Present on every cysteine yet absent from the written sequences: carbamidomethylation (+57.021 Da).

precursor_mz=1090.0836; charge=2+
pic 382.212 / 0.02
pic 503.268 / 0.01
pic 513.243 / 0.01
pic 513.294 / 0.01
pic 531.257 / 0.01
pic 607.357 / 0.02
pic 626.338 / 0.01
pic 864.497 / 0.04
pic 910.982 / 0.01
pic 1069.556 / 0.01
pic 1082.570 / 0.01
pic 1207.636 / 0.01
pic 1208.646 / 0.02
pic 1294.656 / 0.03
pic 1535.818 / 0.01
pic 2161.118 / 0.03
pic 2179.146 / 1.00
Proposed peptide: MINATILQSDLDKEFSVVR 90%
Calculated mass: 2178.1355 Da | Mass error: +7.9 ppm | Bond coverage: 7 of 18 | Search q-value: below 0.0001 | Residues the ladder does not order: M1-N3, A4-T5, L7-Q8, D10-D12, K13-E14, F15-R19
Annotation: 503.268 (a5); 513.243 (b5-H2O); 531.257 (b5); 607.357 (y5); 626.338 (b6-H2O); 864.497 (y7); 910.982 (y16++); 1069.556 (b10-H2O); 1207.636 (y10); 1208.646 (y10 isotope); 1294.656 (y11); 1535.818 (y13); 2179.146 (prec)

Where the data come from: Sampled organism(s): Chryseobacterium nematophagum. Sample conditions: material: culture supernatant (secreted proteins); time: overnight culture; extract: TCA precipitation. Enzyme used for proteolysis: trypsin. Instrument: timsTOF HT.